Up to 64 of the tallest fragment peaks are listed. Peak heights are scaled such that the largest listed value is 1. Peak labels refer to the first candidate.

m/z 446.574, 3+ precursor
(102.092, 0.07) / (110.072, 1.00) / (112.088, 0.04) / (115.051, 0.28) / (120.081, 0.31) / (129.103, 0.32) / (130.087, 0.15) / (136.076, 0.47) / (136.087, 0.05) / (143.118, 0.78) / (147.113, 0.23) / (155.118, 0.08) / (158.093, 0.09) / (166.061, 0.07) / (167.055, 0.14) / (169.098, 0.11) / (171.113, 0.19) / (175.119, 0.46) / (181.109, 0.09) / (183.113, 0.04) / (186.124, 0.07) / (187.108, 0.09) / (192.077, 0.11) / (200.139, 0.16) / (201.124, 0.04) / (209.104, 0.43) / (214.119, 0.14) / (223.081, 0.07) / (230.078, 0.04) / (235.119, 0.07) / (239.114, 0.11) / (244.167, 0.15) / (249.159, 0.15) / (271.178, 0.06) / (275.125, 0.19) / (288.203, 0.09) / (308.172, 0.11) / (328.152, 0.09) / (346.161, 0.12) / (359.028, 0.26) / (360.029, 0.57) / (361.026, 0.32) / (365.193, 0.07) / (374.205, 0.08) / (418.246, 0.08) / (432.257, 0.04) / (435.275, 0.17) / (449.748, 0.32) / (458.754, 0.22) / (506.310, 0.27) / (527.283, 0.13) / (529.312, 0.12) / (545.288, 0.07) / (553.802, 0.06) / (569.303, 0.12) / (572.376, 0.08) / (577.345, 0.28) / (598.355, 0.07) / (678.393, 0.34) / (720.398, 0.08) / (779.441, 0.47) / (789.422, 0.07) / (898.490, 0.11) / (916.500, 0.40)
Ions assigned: 175.119 (y1 +R), 288.203 (y2 +I), 435.275 (y3 +F), 506.310 (y4 +A), 577.345 (y5 +A), 678.393 (y6 +T), 779.441 (y7 +T), 916.500 (y8 +H), 458.754 (y8^2), 527.283 (y9^2 +H), 115.051 (b1 +(+43.01)-A), 214.119 (b2 +V), 158.093 (y1-NH3), 271.178 (y2-NH3), 418.246 (y3-NH3), 898.490 (y8-H2O), 449.748 (y8-H2O^2), 553.802 (y10-H2O^2), 186.124 (a2), 143.118 (int(VA-CO)), 171.113 (int(VA)), 181.109 (int(AH-CO)), 209.104 (int(AH)), 239.114 (int(HT)), 275.125 (int(HH)), 308.172 (int(VAH)), 346.161 (int(AHH)), 110.072 (immonium H), 112.088 (immonium R-NH3), 120.081 (immonium F)
Matches:
1. (+43.01)-AVAHHTTAAFIR, 99%
Matched intensity: 61%
Bond coverage: 11 of 11
From protein: 26S proteasome regulatory subunit 6B (PSMC4, P43686)
Position in protein: 218-229
Species: Homo sapiens
Residues the ladder does not order: none

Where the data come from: Sampled organism(s): Homo sapiens. Recorded for this sample: material: liver tissue; method: LC-MS/MS, Q Exactive HF. Proteins were cut into peptides with trypsin. MS/MS fragmentation: HCD.